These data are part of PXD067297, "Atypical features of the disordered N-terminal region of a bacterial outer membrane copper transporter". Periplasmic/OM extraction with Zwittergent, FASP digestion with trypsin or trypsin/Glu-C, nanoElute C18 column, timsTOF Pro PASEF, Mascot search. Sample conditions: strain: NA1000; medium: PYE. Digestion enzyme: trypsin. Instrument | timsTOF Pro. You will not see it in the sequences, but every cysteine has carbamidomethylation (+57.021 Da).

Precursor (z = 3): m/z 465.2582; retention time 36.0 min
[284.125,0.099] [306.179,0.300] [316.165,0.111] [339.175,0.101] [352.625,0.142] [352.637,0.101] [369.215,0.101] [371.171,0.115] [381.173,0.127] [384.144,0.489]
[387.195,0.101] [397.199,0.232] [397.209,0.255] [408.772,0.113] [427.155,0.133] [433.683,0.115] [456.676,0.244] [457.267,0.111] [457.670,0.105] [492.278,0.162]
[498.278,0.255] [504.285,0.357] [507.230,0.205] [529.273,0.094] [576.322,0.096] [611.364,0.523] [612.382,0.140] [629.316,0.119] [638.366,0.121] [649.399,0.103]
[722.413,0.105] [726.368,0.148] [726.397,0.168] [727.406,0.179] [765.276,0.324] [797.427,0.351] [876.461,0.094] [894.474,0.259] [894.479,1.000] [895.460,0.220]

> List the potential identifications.
IMAALPADLVHSR, probability 99%

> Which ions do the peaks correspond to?
284.125	int PAD
316.165	b3
397.209	int LPAD
498.278	y4
504.285	y9++
611.364	y5
726.397	y6
797.427	y7
876.461	y8-H2O
894.479	y8

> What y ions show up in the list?
y4, y5, y6, y7, y8 and y9.

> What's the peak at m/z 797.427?
Assignment for m/z 797.427: y7, i.e. the last 7 residues (ADLVHSR), charge 1+.

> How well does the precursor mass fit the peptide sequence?
A theoretical m/z of 465.2589 puts the error at -1.4 ppm.

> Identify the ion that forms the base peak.
What appears at m/z 894.479 is y8, namely the last 8 residues (PADLVHSR), charge 1+.